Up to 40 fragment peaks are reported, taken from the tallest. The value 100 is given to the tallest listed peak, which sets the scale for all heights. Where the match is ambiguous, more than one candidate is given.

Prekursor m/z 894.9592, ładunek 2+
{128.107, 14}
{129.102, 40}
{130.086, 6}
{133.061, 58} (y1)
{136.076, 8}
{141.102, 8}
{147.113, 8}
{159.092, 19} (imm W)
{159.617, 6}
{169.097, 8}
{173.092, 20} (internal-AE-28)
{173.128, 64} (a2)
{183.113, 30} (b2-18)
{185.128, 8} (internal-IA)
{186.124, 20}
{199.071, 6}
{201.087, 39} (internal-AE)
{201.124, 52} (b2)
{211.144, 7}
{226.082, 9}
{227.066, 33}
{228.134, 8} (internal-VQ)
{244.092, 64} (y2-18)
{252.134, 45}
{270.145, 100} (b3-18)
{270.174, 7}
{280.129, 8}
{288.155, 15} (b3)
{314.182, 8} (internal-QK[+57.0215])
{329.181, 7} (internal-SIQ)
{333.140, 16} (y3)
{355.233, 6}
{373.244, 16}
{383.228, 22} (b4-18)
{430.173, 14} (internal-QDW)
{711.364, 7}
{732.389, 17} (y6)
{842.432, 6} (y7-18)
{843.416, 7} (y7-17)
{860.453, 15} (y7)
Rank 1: VTSIQDWVQK[+57.0215]TIAEN (confidence 0.40); else none of these (confidence 0.60)

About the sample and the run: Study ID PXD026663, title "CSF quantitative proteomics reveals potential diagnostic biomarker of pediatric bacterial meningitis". The sample derives from Homo sapiens. Experimental condition: material: cerebrospinal fluid. Peptides were generated by digestion with trypsin. Acquired on Q Exactive. Processing: isotope clusters collapsed and converted to charge 1; other peaks left as measured.